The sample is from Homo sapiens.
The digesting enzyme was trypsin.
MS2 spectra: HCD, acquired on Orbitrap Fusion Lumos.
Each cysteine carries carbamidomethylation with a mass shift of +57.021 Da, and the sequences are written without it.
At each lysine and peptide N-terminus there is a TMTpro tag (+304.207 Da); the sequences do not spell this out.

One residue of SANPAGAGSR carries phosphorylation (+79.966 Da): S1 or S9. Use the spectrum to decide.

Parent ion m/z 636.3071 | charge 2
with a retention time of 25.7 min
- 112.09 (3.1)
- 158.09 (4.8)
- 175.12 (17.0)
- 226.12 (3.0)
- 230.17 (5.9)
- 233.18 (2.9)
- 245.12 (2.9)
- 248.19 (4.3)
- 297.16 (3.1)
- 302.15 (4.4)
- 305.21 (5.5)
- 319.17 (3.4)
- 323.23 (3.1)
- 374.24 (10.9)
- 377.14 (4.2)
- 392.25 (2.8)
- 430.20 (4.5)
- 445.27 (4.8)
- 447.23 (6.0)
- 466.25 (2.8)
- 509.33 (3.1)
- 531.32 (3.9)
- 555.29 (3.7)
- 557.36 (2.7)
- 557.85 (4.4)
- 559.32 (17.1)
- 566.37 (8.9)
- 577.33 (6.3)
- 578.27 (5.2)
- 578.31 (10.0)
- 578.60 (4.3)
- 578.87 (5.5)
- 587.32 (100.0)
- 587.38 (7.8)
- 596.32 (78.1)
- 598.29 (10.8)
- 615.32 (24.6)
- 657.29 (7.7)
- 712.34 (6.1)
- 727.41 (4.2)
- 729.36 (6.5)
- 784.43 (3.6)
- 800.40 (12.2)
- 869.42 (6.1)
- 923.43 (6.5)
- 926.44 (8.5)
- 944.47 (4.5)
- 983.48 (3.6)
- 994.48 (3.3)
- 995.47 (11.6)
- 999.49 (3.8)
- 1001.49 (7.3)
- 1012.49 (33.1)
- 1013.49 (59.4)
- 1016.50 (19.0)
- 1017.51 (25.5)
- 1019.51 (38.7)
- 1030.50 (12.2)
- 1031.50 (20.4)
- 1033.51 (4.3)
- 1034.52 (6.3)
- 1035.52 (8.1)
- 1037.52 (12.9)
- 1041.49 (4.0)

Modification at S1 explains y7 at 615.32, b3 at 657.29 and y9 at 800.40; modification at S9 does not. S1 is the modified position, so the peptide reads S(+79.97)ANPAGAGSR.

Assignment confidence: 0.99
Peak labels:
  587.32 precursor-H3PO4²⁺
  615.32 y7
  559.32 b3-H3PO4
  175.12 y1
  800.40 y9
  598.29 y7-NH3
  657.29 b3
  729.36 y8
  712.34 y8-NH3
  447.23 y5
  305.21 whole tag
  158.09 y1-NH3
  445.27 b2-H3PO4
  430.20 y5-NH3
  302.15 y3-NH3
  727.41 b5-H3PO4
  784.43 b6-H3PO4
  319.17 y3
  297.16 internal PAGA
  112.09 imm(R-NH3)
  226.12 internal PAG
  245.12 y2-NH3